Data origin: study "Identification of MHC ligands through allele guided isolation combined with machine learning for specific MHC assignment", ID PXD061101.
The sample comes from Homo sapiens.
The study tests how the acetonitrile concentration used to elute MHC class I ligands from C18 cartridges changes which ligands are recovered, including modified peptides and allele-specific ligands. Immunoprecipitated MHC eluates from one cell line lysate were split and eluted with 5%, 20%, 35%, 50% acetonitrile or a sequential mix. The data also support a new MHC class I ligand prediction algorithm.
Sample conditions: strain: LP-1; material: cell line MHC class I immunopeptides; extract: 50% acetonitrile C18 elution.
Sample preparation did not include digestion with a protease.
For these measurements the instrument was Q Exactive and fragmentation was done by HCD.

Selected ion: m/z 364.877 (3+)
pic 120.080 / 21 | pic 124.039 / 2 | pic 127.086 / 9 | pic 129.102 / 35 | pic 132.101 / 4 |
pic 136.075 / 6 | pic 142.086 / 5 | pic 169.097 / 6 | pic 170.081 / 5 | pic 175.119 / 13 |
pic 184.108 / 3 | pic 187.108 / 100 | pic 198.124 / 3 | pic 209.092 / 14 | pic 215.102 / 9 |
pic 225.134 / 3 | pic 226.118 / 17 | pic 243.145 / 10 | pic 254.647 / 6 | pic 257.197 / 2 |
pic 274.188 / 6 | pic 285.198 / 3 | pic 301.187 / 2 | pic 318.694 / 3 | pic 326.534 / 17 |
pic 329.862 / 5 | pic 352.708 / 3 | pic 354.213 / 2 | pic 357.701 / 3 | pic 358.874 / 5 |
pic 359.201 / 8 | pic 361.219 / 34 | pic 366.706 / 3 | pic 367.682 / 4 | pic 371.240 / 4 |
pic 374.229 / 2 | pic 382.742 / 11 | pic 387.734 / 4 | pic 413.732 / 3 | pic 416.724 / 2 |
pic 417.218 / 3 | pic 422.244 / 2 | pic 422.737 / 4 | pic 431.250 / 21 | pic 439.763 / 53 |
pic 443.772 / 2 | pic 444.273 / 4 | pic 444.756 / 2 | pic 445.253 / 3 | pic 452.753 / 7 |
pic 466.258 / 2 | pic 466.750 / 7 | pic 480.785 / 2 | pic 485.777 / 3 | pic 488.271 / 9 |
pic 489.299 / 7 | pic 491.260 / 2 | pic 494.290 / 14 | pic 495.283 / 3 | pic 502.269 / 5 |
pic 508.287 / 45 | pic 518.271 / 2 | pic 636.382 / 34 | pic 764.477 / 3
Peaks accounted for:
m/z 175.119: y1
m/z 274.188: y2
m/z 361.219: y3
m/z 508.287: y4
m/z 254.647: y4^2
m/z 636.382: y5
m/z 318.694: y5^2
m/z 764.477: y6
m/z 382.742: y6^2
m/z 439.763: y7^2
m/z 489.299: y8^2
m/z 326.534: y8^3
m/z 215.102: b2
m/z 366.706: b6^2
m/z 491.260: y4-NH3
m/z 374.229: y6-NH3^2
m/z 431.250: y7-NH3^2
m/z 480.785: y8-NH3^2
m/z 357.701: b6-H2O^2
m/z 187.108: a2
m/z 358.874: precursor-H2O^3
m/z 359.201: precursor-NH3^3
m/z 243.145: internal NK
m/z 257.197: internal KK
m/z 371.240: internal NKK
m/z 120.080: Imm-F
Top hit: DVNKKFSVR
Certainty: 0.99
Alternatives: -
Monoisotopic mass: 1091.6087 Da; Matched intensity: 67%; Backbone bonds with an ion: 8 of 8; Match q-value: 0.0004; Protein: Vacuolar protein sorting-associated protein 26A (VPS26A, O75436)